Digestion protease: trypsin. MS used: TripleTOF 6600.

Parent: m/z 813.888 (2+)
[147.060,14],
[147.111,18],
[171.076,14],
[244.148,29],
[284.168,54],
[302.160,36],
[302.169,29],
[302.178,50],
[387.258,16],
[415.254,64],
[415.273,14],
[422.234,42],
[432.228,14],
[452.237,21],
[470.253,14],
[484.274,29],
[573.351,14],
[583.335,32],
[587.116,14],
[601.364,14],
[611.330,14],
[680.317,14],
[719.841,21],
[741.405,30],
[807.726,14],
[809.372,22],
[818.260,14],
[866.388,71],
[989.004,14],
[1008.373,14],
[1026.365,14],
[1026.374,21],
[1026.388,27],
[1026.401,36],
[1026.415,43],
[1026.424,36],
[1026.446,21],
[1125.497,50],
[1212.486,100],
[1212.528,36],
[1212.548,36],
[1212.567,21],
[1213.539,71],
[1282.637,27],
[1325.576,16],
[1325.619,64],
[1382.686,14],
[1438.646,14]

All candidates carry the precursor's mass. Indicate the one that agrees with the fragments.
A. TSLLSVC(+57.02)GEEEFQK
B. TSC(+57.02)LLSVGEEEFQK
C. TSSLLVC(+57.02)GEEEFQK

Option A, TSLLSVC(+57.02)GEEEFQK. Number of matched b and y ions: 14 for A, 7 for B and 10 for C.

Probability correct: 99%
Annotation: 147.11 is y1; 422.23 is y3; 680.32 is y5; 809.37 is y6; 866.39 is y7; 1026.42 is y8; 1125.50 is y9; 1212.53 is y10; 1325.62 is y11; 1438.65 is y12; 719.84 is y12++; 302.17 is b3; 415.25 is b4; 601.36 is b6; 1008.37 is y8-H2O; 171.08 is b2-H2O; 284.17 is b3-H2O; 484.27 is b5-H2O; 583.34 is b6-H2O; 387.26 is a4